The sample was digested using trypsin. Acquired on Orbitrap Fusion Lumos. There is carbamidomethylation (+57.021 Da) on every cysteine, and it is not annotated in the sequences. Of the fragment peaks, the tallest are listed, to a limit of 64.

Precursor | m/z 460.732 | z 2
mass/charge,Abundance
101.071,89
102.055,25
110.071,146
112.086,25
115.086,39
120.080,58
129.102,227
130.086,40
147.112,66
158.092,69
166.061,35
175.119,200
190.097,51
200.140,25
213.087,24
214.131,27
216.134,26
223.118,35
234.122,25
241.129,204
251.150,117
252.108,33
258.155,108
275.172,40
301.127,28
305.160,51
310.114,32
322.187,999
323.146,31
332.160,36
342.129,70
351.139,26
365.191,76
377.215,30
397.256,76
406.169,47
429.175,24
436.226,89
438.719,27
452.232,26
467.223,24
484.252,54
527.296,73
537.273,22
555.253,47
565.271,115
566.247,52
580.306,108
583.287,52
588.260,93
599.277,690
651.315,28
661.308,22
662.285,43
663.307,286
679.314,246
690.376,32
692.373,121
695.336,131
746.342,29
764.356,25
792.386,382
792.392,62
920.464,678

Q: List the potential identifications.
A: TRPEDFR - near certain

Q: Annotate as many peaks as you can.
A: {"102.055": "Imm-E", "112.086": "Imm-R-NH3", "120.080": "Imm-F", "158.092": "y1-NH3", "175.119": "y1", "241.129": "b2-NH3", "258.155": "b2", "305.160": "y2-NH3", "322.187": "y2", "332.160": "y5²⁺", "342.129": "internal PED", "467.223": "b4-NH3", "484.252": "b4", "599.277": "b5", "663.307": "y5", "746.342": "b6"}

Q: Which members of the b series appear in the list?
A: b2, b4, b5 and b6.

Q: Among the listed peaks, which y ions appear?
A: y1, y2 and y5.

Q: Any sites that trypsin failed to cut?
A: None were missed.

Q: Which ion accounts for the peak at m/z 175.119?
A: Ion y1 is the peak at m/z 175.119: the last residue (R), charge 1+.